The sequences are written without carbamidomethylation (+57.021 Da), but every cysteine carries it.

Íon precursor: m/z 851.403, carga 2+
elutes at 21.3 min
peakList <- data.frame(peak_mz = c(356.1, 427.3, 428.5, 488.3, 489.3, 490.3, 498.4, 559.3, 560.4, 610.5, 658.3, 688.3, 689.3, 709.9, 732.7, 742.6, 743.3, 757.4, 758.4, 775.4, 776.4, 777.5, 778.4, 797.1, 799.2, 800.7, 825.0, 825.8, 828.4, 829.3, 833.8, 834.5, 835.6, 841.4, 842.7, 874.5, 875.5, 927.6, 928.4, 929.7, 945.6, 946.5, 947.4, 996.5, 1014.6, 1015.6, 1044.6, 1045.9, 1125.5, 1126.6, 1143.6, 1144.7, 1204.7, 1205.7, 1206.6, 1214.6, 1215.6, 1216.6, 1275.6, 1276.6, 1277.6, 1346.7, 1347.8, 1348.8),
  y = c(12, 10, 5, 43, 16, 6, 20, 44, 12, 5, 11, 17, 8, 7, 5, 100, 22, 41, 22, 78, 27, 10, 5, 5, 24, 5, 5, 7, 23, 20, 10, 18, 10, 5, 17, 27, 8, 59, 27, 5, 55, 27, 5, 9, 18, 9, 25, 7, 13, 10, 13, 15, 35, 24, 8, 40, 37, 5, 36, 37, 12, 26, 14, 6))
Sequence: FAHAACVAVSEAPSER
Posterior probability: 99%
Mods: only the fixed ones; Elemental formula: C72H112N22O24S; Theoretical neutral mass: 1700.7941 Da; Bonds covered: 11 of 15; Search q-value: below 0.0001; Source protein: Chromosomal replication initiator protein DnaA (dnaA, A0ABT5UTZ1); Organism: Eubacterium limosum; Neutral mass: 1700.791 Da; Order not shown by the fragments: F1-A2, P13-R16
Identified fragments: [(356.1, "b3"), (427.3, "b4"), (488.3, "y4"), (489.3, "y4 M+1"), (498.4, "b5"), (559.3, "y5"), (560.4, "y5 M+1"), (658.3, "b6"), (688.3, "y6"), (689.3, "y6 M+1"), (742.6, "y14^2+"), (757.4, "b7"), (775.4, "y7"), (776.4, "y7 M+1"), (828.4, "b8"), (842.7, "prec-H2O^2+"), (874.5, "y8"), (875.5, "y8 M+1"), (927.6, "b9"), (928.4, "b9 M+1"), (945.6, "y9"), (946.5, "y9 M+1"), (996.5, "b10-H2O"), (1014.6, "b10"), (1015.6, "b10 M+1"), (1044.6, "y10"), (1125.5, "b11-H2O"), (1126.6, "b11-H2O M+1"), (1143.6, "b11"), (1204.7, "y11"), (1205.7, "y11 M+1"), (1214.6, "b12"), (1215.6, "b12 M+1"), (1275.6, "y12"), (1346.7, "y13"), (1347.8, "y13 M+1")]

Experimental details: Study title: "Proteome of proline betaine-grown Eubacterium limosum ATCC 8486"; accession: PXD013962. Taxon: Eubacterium limosum. Sample conditions: strain: ATCC 8486; material: cells; medium: defined medium with 50 mM proline betaine; treatment: growth substrate proline betaine. Cleaved with trypsin. Tandem mass spectra were obtained on Orbitrap Fusion. Expect fragment mass errors of up to 0.5 m/z.